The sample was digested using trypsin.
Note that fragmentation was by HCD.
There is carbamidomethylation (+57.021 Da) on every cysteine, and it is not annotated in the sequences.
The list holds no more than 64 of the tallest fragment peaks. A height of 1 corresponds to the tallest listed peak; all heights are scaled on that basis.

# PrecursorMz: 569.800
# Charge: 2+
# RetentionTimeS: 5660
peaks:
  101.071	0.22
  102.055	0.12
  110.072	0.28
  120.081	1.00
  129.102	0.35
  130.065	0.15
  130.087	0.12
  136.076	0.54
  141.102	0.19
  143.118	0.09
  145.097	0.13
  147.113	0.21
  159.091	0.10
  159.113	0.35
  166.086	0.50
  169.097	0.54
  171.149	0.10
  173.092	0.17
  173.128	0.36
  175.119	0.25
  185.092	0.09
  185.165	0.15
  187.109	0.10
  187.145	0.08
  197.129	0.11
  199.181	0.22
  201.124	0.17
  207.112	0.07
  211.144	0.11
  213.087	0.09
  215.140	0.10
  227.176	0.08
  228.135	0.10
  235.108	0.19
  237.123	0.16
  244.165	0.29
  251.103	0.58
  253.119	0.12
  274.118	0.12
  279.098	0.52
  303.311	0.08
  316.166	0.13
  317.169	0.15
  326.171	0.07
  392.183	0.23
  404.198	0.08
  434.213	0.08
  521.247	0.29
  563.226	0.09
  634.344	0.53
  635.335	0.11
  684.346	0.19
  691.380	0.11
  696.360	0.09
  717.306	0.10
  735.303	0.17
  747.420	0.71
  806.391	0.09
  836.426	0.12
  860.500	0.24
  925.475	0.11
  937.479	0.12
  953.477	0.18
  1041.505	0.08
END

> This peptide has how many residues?
Number of residues: 9.

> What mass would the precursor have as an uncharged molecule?
The value is 1137.585 Da, the product of (m/z − 1.00728) and 2.

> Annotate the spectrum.
y1 +R (175.119) | y3 +CV (434.213) | y4 +S (521.247) | y5 +L (634.344) | y6 +I (747.420) | y7 +I (860.500) | b2 +DY (279.098) | b3 +I (392.183) | a2 (251.103) | Imm-Y (136.076)

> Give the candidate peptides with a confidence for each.
DYIILSCVR - 99%

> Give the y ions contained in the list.
y1, y3, y4, y5, y6 and y7.

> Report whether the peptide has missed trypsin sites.
No.